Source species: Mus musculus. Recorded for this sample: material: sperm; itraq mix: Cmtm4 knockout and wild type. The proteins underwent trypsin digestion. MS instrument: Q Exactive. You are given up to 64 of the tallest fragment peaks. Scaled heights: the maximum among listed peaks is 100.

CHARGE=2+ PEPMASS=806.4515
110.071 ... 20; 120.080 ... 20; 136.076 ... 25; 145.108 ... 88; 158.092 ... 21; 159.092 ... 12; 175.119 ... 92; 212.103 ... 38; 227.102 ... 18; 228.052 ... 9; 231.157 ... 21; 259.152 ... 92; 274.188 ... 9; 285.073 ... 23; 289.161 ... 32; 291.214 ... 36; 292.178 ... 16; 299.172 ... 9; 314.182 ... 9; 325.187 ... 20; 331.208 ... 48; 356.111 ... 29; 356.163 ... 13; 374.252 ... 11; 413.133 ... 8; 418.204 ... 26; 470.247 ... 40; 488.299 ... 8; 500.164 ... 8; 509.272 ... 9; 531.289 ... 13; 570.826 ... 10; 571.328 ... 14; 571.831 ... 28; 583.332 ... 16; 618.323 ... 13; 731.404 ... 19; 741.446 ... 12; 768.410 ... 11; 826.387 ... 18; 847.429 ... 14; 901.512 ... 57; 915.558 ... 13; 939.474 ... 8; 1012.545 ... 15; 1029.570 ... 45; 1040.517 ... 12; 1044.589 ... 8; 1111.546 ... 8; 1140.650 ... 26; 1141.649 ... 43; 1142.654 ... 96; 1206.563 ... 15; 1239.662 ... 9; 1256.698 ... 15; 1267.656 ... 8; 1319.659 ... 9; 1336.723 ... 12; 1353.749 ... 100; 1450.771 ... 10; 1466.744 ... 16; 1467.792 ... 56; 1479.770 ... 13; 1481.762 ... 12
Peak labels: 175.119 [y1], 274.188 [y2], 331.208 [y3], 531.289 [y5], 618.323 [y6], 731.404 [y7], 901.512 [y9], 1029.570 [y10], 1142.654 [y11], 571.831 [y11++], 1256.698 [y12], 1353.749 [y13], 259.152 [b1], 470.247 [b3], 583.332 [b4], 768.410 [b6], 158.092 [y1-NH3], 314.182 [y3-NH3], 1012.545 [y10-NH3], 1239.662 [y12-NH3], 1336.723 [y13-NH3], 231.157 [a1], 212.103 [internal-PN], 299.172 [internal-LQG], 325.187 [internal-PNL], 145.108 [cleaved tag]
What it could be: {"[iTRAQ4plex]-NPNLQGLLSAEGVR": "firm, 99%"}
Modifications: an iTRAQ 4-plex tag on the N-terminus | Elemental formula: C66[13C]3H118N21[15N]O22 | Calculated monoisotopic mass: 1610.8862 Da | Backbone bonds with an ion: 12 of 13 | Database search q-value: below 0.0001 | Source protein: Protein misato homolog 1 (Msto1, Q2YDW2) | Taxon: Mus musculus